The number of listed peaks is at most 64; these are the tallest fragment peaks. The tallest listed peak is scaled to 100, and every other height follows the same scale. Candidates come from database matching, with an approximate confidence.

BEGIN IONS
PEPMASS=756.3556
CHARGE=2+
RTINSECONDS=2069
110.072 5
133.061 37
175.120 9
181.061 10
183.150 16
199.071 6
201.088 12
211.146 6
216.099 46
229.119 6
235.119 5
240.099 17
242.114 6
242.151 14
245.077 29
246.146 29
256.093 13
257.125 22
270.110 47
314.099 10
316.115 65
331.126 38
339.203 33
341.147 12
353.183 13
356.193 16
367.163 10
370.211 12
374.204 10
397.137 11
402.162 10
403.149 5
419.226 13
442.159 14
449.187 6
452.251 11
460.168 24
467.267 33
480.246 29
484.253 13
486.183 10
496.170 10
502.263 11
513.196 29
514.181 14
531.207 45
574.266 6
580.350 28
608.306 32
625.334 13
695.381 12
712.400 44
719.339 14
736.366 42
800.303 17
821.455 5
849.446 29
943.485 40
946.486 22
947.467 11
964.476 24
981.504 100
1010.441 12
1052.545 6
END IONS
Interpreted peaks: y1 +N = 133.061, y2 +L = 246.146, y3 +Q = 374.204, y4 +Q = 502.263, y6 +PI = 712.400, y9 +PGD = 981.504, y10 +A = 1052.545, b2 +SQ = 216.099, b3 +D = 331.126, b4 +E = 460.168, b5 +A = 531.207, b8 +PGD = 800.303, b10 +PI = 1010.441, y2-NH3 = 229.119, y3-H2O = 356.193, y4-H2O = 484.253, y6-NH3 = 695.381, y9-NH3 = 964.476, b2-NH3 = 199.071, b3-NH3 = 314.099, b4-H2O = 442.159, b5-H2O = 513.196, b5-NH3 = 514.181, internal PI-CO = 183.150, internal EA = 201.088, internal PI = 211.146, internal IQ = 242.151, internal DE = 245.077, internal QQ = 257.125, internal PGD = 270.110, internal DEA = 316.115, internal PIQ = 339.203, internal APGD = 341.147, internal PGDP = 367.163, internal IQQ = 370.211, internal PGDPI = 480.246, internal PIQQL = 580.350, internal PGDPIQ = 608.306
Best match: SQDEAPGDPIQQLN
Probability: 0.99
Chemical formula: C62H98N18O26; Explained intensity: 72%; From protein: Fermitin family homolog 3 (FERMT3, Q86UX7); Observed mass: 1510.697 Da

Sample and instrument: Organism of origin: Homo sapiens. Ion dissociation was performed by HCD.